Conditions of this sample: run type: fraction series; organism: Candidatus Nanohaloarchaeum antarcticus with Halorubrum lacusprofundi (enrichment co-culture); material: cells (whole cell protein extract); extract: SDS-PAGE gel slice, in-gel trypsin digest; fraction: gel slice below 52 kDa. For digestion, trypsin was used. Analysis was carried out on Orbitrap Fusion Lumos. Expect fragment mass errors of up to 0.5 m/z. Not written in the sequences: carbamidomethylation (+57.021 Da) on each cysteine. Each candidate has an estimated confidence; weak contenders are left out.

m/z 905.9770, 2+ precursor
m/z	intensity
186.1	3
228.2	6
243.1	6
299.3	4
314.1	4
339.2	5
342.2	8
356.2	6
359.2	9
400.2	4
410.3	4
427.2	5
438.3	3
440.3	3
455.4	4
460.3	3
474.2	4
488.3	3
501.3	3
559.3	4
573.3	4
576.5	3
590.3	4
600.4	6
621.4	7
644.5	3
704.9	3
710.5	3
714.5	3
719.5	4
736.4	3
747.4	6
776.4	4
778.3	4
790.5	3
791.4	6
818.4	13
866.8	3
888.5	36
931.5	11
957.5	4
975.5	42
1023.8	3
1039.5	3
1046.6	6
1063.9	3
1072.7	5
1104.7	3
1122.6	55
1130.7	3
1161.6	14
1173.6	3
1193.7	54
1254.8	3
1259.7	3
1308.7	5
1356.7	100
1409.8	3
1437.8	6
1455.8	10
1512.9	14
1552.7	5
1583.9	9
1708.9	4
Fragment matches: 359.2 (y3 +AIR), 474.2 (y4 +D), 621.4 (y5 +F), 791.4 (y7 +AV), 888.5 (y8 +P), 975.5 (y9 +S), 488.3 (y9(2+)), 1122.6 (y10 +F), 1193.7 (y11 +A), 1356.7 (y12 +Y), 1455.8 (y13 +V), 1512.9 (y14 +G), 1583.9 (y15 +A), 228.2 (b2 +IN), 299.3 (b3 +A), 356.2 (b4 +G), 455.4 (b5 +V), 342.2 (y3-NH3), 957.5 (y9-H2O), 1104.7 (y10-H2O), 1437.8 (y13-H2O), 339.2 (b4-NH3), 438.3 (b5-NH3), 600.4 (b6-H2O), 818.4 (b8-H2O), 1173.6 (b12-NH3), 427.2 (a5), 590.3 (a6)
Call: INAGVYAFSPAVFDAIR
Match confidence: 0.99
PTMs: none
Error: -1.1 ppm
Matched intensity: 74%
Neutral mass: 1809.939 Da
Residues the ladder does not order: I1-N2, A11-V12, A15-R17